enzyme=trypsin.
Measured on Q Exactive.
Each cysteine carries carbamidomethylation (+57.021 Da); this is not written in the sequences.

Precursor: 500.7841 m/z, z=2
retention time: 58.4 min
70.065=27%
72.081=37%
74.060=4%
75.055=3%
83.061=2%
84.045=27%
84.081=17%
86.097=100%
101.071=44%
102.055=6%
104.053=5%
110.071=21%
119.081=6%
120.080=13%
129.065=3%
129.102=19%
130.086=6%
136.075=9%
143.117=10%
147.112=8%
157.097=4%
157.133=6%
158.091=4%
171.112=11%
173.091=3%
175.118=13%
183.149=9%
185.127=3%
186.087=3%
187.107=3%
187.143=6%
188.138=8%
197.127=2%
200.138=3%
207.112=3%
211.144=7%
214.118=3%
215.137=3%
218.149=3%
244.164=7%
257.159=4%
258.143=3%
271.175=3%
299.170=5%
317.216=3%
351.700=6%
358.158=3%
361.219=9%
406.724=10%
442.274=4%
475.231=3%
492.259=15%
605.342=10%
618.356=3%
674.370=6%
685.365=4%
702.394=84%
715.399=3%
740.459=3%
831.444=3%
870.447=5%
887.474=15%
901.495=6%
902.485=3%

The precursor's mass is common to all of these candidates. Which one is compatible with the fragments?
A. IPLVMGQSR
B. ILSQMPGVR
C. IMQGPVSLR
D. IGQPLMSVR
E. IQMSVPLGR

D - IGQPLMSVR. The b and y ions that match come to 3 for A, 3 for B, 2 for C, 9 for D and 4 for E.

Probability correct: 99%
Fragment assignments: imm P (70.065) | imm V (72.081) | imm Q-NH3 (84.045) | imm L/I (86.097) | imm Q (101.071) | imm M (104.053) | a2 (143.117) | y1-NH3 (158.091) | b2 (171.112) | y1 (175.118) | PL-CO internal (183.149) | GQ internal (186.087) | SV internal (187.107) | PL internal (211.144) | y2-NH3 (257.159) | a3 (271.175) | b3 (299.170) | y6++ (351.700) | y3 (361.219) | y7-H2O++ (406.724) | y4-NH3 (475.231) | y4 (492.259) | y5 (605.342) | y6-NH3 (685.365) | y6 (702.394) | y8-NH3 (870.447) | y8 (887.474)